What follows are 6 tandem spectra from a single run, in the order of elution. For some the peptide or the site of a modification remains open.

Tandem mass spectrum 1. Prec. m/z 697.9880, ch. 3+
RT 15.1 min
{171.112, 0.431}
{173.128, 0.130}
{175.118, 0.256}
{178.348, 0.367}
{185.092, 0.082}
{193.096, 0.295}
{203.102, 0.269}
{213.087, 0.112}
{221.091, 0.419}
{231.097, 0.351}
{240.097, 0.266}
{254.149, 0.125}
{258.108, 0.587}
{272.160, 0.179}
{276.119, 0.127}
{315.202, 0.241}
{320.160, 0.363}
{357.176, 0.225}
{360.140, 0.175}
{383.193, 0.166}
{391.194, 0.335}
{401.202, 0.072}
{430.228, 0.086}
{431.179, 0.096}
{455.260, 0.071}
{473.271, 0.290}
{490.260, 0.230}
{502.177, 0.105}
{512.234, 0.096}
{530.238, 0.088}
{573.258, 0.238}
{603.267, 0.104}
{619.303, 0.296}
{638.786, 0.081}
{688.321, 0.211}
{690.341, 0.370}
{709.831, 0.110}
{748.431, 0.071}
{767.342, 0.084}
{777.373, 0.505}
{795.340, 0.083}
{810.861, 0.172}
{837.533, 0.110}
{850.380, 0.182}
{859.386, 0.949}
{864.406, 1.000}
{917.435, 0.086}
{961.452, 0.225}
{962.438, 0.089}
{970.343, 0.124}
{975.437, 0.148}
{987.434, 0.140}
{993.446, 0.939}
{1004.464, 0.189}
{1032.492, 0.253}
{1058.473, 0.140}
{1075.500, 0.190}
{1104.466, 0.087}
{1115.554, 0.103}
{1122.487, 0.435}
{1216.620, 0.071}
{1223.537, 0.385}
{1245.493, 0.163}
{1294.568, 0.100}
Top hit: SSTVPSDSDTHDDFKPTQK - 90%
Peak identities: b3-H2O (258.108), b3 (276.119), b4-H2O (357.176), y4-H2O (455.260), y4 (473.271), int PSDSD (502.177), y12 2+ (709.831), y6 (748.431), y13 2+ (767.342), y14 2+ (810.861), y15-H2O 2+ (850.380), y15 2+ (859.386), y8-NH3 (961.452), y9 (1115.554)

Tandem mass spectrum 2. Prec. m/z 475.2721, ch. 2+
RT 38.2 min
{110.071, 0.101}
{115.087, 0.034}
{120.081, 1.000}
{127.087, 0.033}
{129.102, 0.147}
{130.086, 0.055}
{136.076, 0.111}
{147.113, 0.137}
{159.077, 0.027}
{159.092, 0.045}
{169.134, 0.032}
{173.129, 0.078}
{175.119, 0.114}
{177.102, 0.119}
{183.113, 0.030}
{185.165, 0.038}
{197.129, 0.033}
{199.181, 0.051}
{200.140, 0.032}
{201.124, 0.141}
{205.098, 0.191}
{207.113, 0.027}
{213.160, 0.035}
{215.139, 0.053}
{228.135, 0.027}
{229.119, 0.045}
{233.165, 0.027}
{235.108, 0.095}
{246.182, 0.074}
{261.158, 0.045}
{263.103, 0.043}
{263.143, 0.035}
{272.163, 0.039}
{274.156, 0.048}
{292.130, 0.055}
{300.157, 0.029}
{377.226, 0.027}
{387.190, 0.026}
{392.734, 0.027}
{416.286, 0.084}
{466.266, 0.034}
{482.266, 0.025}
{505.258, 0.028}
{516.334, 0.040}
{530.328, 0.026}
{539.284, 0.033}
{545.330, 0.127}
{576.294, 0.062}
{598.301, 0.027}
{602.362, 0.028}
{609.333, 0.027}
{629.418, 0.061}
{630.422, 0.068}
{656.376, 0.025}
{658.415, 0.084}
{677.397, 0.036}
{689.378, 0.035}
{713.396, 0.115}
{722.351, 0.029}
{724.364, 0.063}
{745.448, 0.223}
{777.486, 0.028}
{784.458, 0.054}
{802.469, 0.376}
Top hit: FGSLEGLVK - 99%
Peak identities: Imm-F (120.081), y1-H2O (129.102), y1-NH3 (130.086), y1 (147.113), int SL-CO (173.129), a2 (177.102), int SL-H2O (183.113), int LV-CO (185.165), int SL (201.124), b2 (205.098), int LV (213.160), y2 (246.182), b3 (292.130), int LEG (300.157), int GSLE (387.190), y8-H2O 2+ (392.734), y4 (416.286), p-H2O 2+ (466.266), y5 (545.330), y6 (658.415), y7 (745.448), y8-H2O (784.458), y8 (802.469)

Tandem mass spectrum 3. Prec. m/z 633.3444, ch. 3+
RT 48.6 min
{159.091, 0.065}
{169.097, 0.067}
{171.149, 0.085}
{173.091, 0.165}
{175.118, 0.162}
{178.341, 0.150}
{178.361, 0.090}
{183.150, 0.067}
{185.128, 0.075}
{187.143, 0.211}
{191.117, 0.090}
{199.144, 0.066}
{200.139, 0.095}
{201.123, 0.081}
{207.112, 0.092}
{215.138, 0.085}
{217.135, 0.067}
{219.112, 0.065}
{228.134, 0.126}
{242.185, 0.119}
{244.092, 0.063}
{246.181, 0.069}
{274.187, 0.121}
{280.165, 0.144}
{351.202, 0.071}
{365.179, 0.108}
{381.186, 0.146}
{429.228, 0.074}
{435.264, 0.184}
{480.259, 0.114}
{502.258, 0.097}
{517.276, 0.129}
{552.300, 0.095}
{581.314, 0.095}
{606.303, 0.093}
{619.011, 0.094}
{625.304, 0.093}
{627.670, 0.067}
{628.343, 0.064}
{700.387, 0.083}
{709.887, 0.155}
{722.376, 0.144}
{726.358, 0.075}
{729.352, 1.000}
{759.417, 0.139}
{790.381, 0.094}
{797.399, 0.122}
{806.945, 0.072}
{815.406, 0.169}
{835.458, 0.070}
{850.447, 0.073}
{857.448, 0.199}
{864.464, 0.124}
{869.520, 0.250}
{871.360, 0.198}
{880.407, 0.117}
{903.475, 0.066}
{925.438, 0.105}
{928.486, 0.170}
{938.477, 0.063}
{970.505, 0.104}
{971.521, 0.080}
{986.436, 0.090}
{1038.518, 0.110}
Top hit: (+43.01)-LSHVYTAILKPDNEVR - 75%
Peak identities: y1 (175.118), y2 (274.187), y6 2+ (365.179), b3 (381.186), y7 2+ (429.228), b4 (480.259), y4 (517.276), y14 3+ (552.300), y15 3+ (581.314), b5-H2O (625.304), p-NH3 3+ (627.670), y11 2+ (628.343), y12 2+ (709.887), b6-H2O (726.358), y6 (729.352), y13 2+ (759.417), b7-H2O (797.399), b7 (815.406), y7 (857.448), b8 (928.486)

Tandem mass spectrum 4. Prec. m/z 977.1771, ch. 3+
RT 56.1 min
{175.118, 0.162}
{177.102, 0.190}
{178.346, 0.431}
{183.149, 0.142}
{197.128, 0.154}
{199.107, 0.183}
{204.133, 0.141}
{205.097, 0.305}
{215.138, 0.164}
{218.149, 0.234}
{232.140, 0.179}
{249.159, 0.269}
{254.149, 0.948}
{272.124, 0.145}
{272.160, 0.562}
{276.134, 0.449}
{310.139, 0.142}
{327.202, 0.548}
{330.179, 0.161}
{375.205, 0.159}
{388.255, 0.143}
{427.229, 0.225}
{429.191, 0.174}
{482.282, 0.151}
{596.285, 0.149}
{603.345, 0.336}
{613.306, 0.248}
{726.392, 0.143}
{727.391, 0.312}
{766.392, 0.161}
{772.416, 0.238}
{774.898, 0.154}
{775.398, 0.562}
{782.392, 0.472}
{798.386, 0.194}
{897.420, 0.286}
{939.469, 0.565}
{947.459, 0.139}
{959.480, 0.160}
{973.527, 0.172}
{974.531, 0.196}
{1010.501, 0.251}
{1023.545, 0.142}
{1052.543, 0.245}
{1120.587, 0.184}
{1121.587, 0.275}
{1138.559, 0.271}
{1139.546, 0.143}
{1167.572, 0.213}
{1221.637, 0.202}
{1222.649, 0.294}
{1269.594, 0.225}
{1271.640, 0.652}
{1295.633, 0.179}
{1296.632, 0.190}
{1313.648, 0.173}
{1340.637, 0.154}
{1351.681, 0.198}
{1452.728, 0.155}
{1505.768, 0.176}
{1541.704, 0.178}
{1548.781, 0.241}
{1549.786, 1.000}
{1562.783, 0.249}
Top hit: YIYDKDIAISAIGPIQDLPDYNKFR isolated at M+1 - 90%
Peak identities: y1 (175.118), a2 (249.159), y5 (727.391), y7 (939.469), y8 (1052.543), y9 (1167.572), y10 (1295.633), y10 isotope (1296.632), y12 (1505.768), y13 (1562.783)

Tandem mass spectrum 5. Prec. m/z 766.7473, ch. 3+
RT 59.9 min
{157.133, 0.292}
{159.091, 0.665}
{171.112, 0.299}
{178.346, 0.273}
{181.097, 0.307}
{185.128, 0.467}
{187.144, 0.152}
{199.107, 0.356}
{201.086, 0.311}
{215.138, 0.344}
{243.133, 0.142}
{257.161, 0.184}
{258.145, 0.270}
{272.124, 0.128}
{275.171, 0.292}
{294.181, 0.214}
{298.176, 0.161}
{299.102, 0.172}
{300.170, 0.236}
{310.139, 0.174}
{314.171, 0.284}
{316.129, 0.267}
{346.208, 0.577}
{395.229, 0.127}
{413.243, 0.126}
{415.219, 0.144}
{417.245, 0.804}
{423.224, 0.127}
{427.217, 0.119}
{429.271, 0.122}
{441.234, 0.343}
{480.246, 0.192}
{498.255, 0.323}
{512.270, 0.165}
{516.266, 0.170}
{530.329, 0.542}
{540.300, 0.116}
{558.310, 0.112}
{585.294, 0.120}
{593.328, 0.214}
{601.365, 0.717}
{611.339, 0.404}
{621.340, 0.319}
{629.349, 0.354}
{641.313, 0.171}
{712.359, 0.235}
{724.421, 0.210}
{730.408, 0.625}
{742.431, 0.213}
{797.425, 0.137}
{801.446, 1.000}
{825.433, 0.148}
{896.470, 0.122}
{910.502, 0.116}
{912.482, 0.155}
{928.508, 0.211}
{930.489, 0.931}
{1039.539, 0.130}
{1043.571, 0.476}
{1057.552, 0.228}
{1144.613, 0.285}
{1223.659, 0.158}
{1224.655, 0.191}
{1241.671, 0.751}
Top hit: LAETTLLWEPTLEAEALAAQK - 99%
Peak identities: a2 (157.133), Imm-W (159.091), int PT-CO (171.112), int PT-H2O (181.097), b2 (185.128), int TL-CO (187.144), int PT (199.107), int AE (201.086), int TL (215.138), int LE (243.133), y2-H2O (257.161), y2-NH3 (258.145), int AEA (272.124), y2 (275.171), int LW (300.170), b3 (314.171), int WE (316.129), y3 (346.208), b4 (415.219), y4 (417.245), int TTLL (429.271), int EPTL (441.234), b5-H2O (498.255), int PTLEA (512.270), b5 (516.266), y5 (530.329), y6 (601.365), b6-H2O (611.339), y12 2+ (621.340), b6 (629.349), int PTLEAE (641.313), b7-H2O (724.421), y7 (730.408), b7 (742.431), y8 (801.446), b8-H2O (910.502), y9-H2O (912.482), b8 (928.508), y9 (930.489), b9-H2O (1039.539), y10 (1043.571), b9 (1057.552), y11 (1144.613), y12-H2O (1223.659), y12-NH3 (1224.655), y12 (1241.671)

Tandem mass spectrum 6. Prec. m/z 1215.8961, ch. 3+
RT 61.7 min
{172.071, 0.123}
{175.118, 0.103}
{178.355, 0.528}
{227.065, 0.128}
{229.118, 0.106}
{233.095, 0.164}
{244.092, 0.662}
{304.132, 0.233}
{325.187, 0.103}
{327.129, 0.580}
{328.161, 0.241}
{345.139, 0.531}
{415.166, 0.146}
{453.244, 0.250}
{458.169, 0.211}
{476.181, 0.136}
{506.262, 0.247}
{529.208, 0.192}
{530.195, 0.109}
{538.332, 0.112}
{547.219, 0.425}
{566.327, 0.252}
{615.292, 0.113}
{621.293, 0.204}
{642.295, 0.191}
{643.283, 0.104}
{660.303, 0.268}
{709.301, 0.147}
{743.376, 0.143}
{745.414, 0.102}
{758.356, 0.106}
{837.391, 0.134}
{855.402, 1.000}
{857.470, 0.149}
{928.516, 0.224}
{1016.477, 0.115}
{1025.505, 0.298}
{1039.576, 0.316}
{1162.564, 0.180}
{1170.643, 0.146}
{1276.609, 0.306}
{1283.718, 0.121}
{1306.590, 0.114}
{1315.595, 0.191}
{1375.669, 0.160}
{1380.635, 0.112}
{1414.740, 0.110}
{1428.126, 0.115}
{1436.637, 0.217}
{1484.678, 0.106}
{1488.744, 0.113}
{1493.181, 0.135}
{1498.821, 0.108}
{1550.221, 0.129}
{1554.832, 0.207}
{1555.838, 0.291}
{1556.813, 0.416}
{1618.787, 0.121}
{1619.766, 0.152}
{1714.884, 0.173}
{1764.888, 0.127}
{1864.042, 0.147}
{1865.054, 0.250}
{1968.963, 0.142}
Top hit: DQTMALINEAC(+57.02)ENWGFFEIVNHGLPHDLMDK isolated at M+1 - 98%
Peak identities: b2-NH3 (227.065), int DL (229.118), int TM (233.095), b2 (244.092), int TMA (304.132), b3-H2O (327.129), b3 (345.139), b4-H2O (458.169), b4 (476.181), y4 (506.262), b5-H2O (529.208), b5-NH3 (530.195), b5 (547.219), y5 (621.293), b6-H2O (642.295), b6-NH3 (643.283), b6 (660.303), int PHDLMD (709.301), y6 (758.356), y7-H2O (837.391), y7 (855.402), b9 (1016.477), y9 (1025.505), y10 (1162.564), y11 (1276.609), y22-NH3 2+ (1306.590), y12 (1375.669), y24-NH3 2+ (1428.126), y24 2+ (1436.637), y25-NH3 2+ (1484.678), y13 (1488.744), y25 2+ (1493.181), y15 (1764.888), y17 (1968.963)

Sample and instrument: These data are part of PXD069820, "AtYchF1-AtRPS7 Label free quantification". Material from Arabidopsis thaliana was analysed. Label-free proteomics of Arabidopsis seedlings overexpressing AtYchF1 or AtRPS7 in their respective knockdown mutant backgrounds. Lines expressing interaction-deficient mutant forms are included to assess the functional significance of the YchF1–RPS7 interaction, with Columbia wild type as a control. Total protein from 11-day-old whole seedlings, chloroform-methanol precipitation, urea lysis, DTT/iodoacetamide, overnight tryptic digestion, C18 desalting; label-free LC-MS/MS on an Orbitrap Fusion Lumos. Sample conditions: material: whole seedlings; time: 11 days old. enzyme=trypsin. Fragmentation by HCD; spectra measured on Orbitrap Fusion Lumos.